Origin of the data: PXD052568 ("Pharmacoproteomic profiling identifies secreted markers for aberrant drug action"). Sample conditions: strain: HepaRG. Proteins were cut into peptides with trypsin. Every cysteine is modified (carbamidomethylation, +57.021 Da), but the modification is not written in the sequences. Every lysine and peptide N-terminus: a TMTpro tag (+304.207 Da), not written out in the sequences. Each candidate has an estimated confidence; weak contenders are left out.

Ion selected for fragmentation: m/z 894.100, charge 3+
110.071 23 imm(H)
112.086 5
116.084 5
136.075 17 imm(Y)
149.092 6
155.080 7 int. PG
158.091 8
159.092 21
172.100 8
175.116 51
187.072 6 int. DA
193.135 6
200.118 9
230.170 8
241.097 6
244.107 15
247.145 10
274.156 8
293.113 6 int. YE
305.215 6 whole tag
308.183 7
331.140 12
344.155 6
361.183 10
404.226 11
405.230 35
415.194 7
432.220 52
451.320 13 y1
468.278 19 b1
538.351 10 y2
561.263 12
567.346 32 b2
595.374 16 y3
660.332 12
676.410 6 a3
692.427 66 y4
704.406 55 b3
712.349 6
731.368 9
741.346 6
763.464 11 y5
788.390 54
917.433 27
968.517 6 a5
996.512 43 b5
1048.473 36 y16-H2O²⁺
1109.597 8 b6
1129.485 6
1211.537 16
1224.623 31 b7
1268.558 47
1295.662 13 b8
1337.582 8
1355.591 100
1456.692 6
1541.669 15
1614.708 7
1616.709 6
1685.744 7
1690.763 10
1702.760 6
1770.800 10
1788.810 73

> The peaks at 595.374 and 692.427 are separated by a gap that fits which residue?
A difference of 97.053 is observed; it matches proline (P), residue mass 97.053.

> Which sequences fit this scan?
YVHYEIDACMDSEAPGSK
Probability: 99%

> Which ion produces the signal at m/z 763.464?
The signal at m/z 763.464 corresponds to y5, namely the last 5 residues (APGSK), charge 1+.

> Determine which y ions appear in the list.
y1, y2, y3, y4 and y5.

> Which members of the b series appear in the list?
b1, b2, b3, b5, b6, b7 and b8.